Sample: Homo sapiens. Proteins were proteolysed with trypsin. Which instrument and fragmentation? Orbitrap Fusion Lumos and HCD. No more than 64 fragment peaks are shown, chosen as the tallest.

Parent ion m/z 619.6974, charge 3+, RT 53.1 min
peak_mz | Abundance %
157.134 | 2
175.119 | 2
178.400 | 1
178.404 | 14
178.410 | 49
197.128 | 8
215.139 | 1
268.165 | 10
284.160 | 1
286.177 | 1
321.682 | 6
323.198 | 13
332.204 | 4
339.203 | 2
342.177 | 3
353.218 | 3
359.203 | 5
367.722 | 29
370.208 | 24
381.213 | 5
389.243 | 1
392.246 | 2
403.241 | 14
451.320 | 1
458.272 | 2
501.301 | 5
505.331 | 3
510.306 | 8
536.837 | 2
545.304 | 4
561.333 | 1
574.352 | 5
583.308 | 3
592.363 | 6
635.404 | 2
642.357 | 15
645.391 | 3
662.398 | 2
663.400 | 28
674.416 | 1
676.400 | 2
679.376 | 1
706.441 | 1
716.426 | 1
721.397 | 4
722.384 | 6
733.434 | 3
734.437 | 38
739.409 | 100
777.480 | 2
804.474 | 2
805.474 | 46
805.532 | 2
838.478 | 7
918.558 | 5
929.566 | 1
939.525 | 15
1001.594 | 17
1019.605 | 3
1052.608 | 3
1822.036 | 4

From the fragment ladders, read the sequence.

Given a precursor m/z of 619.6974 and a charge of 3+, the neutral mass equals 1856.070 Da.

y ions, from the C-terminus, starting at water plus a proton (19.018):
y1 175.119: +156.101 = R
y3 359.203: +184.084 = possibly P + S (order not shown)
y4 458.272: +99.069 = V
y5 545.304: +87.032 = S
y6 642.357: +97.053 = P
y7 739.409: +97.052 = P
y8 838.478: +99.069 = V
y9 939.525: +101.047 = T
y10 1052.608: +113.083 = L/I
Remainder from the last y ion to MH+: 804.47 = a gap (residues unknown)

Reading the b ions from the N-terminus, with a proton (1.007) as the start:
b1 392.246: +391.239 = S with the terminal +304.21
b2 505.331: +113.085 = L/I
b3 592.363: +87.032 = S
b4 663.400: +71.037 = A
b5 734.437: +71.037 = A
b6 805.474: +71.037 = A
b7 918.558: +113.084 = L/I
b8 1019.605: +101.047 = T

That gives (tmtpro)-SLSAAALTVPPSV<184.084>R; these steps do not settle the rest. I and L are not distinguished.

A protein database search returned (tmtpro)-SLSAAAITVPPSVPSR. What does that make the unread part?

PS weighs 184.085, for the gap of 184.084.
Whole peptide: calculated 1856.069 Da, measured 1856.070.

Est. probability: 99%
Labelled peaks: 739.409: y7, 805.474: b6, 734.437: b5, 663.400: b4, 370.208: y7^2, 1001.594: b8-18, 642.357: y6, 939.525: y9, 268.165: int. AIT-18, 197.128: int. VP, 838.478: y8, 321.682: y6^2, 722.384: y7-17, 592.363: b3, 381.213: int. VPPS, 359.203: y3, 918.558: b7, 574.352: b3-18, 721.397: y7-18, 545.304: y5, 342.177: y3-17, 645.391: b4-18, 1019.605: b8, 1052.608: y10, 505.331: b2, 175.119: y1, 392.246: b1, 777.480: a6, 458.272: y4, 635.404: a4, 215.139: int. IT, 706.441: a5, 286.177: int. AIT, 716.426: b5-18, 284.160: int. PSV